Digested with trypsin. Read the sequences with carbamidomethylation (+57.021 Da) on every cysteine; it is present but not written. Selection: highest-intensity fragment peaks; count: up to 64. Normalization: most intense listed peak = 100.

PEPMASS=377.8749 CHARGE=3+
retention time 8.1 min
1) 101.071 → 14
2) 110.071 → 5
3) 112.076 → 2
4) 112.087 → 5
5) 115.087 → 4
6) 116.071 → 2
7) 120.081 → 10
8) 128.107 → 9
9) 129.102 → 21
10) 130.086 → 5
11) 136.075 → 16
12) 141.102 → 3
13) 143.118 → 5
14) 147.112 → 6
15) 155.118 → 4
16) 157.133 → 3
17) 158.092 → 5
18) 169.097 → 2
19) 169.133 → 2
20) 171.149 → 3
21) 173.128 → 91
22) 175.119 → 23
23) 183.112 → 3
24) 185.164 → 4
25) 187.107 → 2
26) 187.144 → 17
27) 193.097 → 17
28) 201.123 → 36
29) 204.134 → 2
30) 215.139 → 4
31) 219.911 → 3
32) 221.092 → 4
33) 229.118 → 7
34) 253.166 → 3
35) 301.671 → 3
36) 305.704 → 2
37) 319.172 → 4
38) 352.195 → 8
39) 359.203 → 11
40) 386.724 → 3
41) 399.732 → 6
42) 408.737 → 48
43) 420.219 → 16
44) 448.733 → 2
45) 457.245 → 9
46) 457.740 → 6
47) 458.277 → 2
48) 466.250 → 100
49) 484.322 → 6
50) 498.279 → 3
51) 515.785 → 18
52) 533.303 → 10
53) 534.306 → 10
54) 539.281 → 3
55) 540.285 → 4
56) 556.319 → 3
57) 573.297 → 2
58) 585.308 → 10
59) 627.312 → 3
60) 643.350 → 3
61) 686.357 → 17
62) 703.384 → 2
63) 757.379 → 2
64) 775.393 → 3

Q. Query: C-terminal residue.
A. Arginine, symbol R.

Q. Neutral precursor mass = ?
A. 1130.603 Da; that is (m/z − 1.00728) times 3.

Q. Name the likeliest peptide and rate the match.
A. TVDLTSRPSR (confident, 99%)

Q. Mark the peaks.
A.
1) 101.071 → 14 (unknown)
2) 110.071 → 5 (unknown)
3) 112.076 → 2 (unknown)
4) 112.087 → 5 (imm R-NH3)
5) 115.087 → 4 (unknown)
6) 116.071 → 2 (unknown)
7) 120.081 → 10 (unknown)
8) 128.107 → 9 (unknown)
9) 129.102 → 21 (unknown)
10) 130.086 → 5 (unknown)
11) 136.075 → 16 (unknown)
12) 141.102 → 3 (unknown)
13) 143.118 → 5 (unknown)
14) 147.112 → 6 (unknown)
15) 155.118 → 4 (unknown)
16) 157.133 → 3 (unknown)
17) 158.092 → 5 (y1-NH3)
18) 169.097 → 2 (unknown)
19) 169.133 → 2 (unknown)
20) 171.149 → 3 (unknown)
21) 173.128 → 91 (a2)
22) 175.119 → 23 (y1)
23) 183.112 → 3 (b2-H2O)
24) 185.164 → 4 (unknown)
25) 187.107 → 2 (unknown)
26) 187.144 → 17 (int(LT-CO))
27) 193.097 → 17 (unknown)
28) 201.123 → 36 (b2)
29) 204.134 → 2 (unknown)
30) 215.139 → 4 (int(LT))
31) 219.911 → 3 (unknown)
32) 221.092 → 4 (unknown)
33) 229.118 → 7 (int(DL))
34) 253.166 → 3 (unknown)
35) 301.671 → 3 (y5^2+)
36) 305.704 → 2 (unknown)
37) 319.172 → 4 (unknown)
38) 352.195 → 8 (y6^2+)
39) 359.203 → 11 (y3)
40) 386.724 → 3 (unknown)
41) 399.732 → 6 (y7-H2O^2+)
42) 408.737 → 48 (y7^2+)
43) 420.219 → 16 (unknown)
44) 448.733 → 2 (unknown)
45) 457.245 → 9 (y8-H2O^2+)
46) 457.740 → 6 (y8-NH3^2+)
47) 458.277 → 2 (unknown)
48) 466.250 → 100 (y8^2+)
49) 484.322 → 6 (unknown)
50) 498.279 → 3 (y4-NH3)
51) 515.785 → 18 (y9^2+)
52) 533.303 → 10 (unknown)
53) 534.306 → 10 (unknown)
54) 539.281 → 3 (unknown)
55) 540.285 → 4 (unknown)
56) 556.319 → 3 (unknown)
57) 573.297 → 2 (unknown)
58) 585.308 → 10 (y5-NH3)
59) 627.312 → 3 (unknown)
60) 643.350 → 3 (unknown)
61) 686.357 → 17 (y6-NH3)
62) 703.384 → 2 (y6)
63) 757.379 → 2 (unknown)
64) 775.393 → 3 (unknown)